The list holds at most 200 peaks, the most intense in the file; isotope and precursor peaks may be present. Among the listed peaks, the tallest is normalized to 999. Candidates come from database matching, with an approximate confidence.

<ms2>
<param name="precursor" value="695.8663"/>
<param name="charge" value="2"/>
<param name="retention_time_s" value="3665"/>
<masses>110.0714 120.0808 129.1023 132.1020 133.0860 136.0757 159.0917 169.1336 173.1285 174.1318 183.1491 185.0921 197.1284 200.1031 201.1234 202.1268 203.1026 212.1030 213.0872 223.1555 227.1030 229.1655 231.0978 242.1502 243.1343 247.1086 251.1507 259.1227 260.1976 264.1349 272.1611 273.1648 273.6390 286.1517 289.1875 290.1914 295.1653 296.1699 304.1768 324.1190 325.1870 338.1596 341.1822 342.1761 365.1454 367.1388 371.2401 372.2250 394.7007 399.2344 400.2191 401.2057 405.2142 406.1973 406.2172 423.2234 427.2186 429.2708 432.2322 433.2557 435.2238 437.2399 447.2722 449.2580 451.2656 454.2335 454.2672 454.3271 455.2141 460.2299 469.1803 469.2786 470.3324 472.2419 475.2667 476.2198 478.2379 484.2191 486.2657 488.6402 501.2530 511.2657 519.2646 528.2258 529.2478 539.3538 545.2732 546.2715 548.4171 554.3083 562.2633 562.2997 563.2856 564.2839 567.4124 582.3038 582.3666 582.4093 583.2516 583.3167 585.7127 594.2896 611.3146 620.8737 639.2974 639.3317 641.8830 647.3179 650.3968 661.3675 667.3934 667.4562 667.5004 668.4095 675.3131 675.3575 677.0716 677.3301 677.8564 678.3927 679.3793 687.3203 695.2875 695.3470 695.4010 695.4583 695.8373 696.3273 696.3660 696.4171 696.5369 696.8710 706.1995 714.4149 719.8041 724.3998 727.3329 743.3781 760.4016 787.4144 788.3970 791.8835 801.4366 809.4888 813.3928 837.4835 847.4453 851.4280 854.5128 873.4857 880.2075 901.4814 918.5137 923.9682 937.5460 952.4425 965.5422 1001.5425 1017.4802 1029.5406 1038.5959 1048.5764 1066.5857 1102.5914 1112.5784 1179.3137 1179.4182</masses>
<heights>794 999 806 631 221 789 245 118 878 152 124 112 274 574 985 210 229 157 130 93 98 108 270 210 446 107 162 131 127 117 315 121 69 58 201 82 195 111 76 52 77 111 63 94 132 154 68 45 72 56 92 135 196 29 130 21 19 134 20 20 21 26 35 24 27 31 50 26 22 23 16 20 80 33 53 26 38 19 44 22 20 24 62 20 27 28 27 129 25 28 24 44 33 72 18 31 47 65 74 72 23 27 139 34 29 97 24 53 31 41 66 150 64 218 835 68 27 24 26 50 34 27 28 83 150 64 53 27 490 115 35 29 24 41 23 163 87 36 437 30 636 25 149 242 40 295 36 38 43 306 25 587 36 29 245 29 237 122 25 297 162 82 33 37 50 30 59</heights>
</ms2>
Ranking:
1. REIM(ox)EILQTEL, 0.99
PTMs: oxidation on M4
Calculated mass: 1389.7174 Da
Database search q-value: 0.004
Protein's organism: Homo sapiens
Order not shown by the fragments: R1-E2, T9-E10
Ions assigned: [(675.3131, "b5"), (788.3970, "b6"), (132.1020, "y1"), (901.4814, "b7"), (243.1343, "y2-H2O"), (760.4016, "a6"), (873.4857, "a7"), (1029.5406, "b8"), (837.4835, "b7-CH4SO"), (965.5422, "b8-CH4SO"), (724.3998, "b6-CH4SO"), (611.3146, "b5-CH4SO"), (546.2715, "b4"), (1001.5425, "a8"), (338.1596, "b5++"), (394.7007, "b6++"), (371.2401, "a3"), (286.1517, "b2"), (399.2344, "b3"), (647.3179, "a5"), (1112.5784, "b9-H2O"), (472.2419, "y4-H2O"), (1066.5857, "b9-CH4SO"), (529.2478, "b4-NH3")]

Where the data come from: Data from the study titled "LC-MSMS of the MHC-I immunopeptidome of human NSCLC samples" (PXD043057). The biological source of the sample is Homo sapiens. These are peptides measured without any protease digest. The instrument was orbitrap.